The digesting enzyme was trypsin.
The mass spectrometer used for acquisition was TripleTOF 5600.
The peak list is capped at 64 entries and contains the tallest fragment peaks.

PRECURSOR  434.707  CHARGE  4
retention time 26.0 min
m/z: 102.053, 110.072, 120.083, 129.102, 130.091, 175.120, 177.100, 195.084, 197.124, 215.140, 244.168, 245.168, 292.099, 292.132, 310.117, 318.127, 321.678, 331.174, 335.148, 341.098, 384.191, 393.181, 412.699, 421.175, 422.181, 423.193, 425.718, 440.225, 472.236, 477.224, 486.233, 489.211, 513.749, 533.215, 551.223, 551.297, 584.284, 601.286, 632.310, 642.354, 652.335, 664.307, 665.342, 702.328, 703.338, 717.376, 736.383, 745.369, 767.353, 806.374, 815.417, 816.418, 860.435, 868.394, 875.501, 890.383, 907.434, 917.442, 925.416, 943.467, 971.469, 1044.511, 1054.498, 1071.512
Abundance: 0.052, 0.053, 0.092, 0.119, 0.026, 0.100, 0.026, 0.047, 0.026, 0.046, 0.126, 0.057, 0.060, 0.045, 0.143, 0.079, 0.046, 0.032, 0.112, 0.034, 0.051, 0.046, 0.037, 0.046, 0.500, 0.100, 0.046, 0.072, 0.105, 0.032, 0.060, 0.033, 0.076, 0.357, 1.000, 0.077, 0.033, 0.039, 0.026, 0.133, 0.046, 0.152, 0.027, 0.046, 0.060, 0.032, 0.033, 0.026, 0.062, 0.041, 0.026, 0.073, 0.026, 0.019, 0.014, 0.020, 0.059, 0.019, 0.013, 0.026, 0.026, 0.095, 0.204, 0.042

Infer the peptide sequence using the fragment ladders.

For precursor m/z 434.707 and charge 4+: neutral mass 1734.799 Da.

y series read C-terminus first; origin at water plus a proton (19.018):
y1 175.120: +156.102 = R
y2 335.148: +160.028 = C(+57.02)
y3 422.181: +87.033 = S
y4 551.223: +129.042 = E
y5 664.307: +113.084 = L/I
Gap from the last y ion to MH+: 1071.50 = residues left unassigned

Beginning at a proton (1.007), read the b ions from the N-terminus:
b2 195.084: +194.077 = tentatively G + H, order unknown
b3 310.117: +115.033 = D
b4 423.193: +113.076 = L/I
b5 551.297: +128.104 = K
b6 652.335: +101.038 = T
b7 767.353: +115.018 = D

Given the precursor mass, the b ion at 767.353 and the y ion at 664.307 break bonds that are 305.15 apart: residues left unassigned

That gives (194.077 Da)DLKTD(305.15 Da)LESC[Carbamidomethyl]R; these steps do not settle the rest. L stands for leucine or isoleucine, which have the same mass.

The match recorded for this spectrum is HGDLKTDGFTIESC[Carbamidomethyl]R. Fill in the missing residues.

- HG: calculated 194.080, observed 194.077
- GFT: calculated 305.138, observed 305.15
The whole peptide comes to 1734.800 Da, against 1734.799 measured.

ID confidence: 99%
Marked peaks: {"y4": 551.22, "y3": 422.18, "y4-18": 533.22, "b10-18": 1054.50, "y5": 664.31, "b3": 310.12, "y2": 335.15, "b4": 423.19, "y1": 175.12, "immonium F": 120.08, "y2-17": 318.13, "b5": 551.30, "b7": 767.35, "b9^2+": 486.23, "b3-18": 292.10, "immonium H": 110.07, "b7^2+": 384.19, "b2": 195.08, "int. TI": 215.14, "b6": 652.34, "b8-18": 806.37, "b8^2+": 412.70, "b11-18^2+": 584.28, "b9-18^2+": 477.22, "a9": 943.47, "b9": 971.47}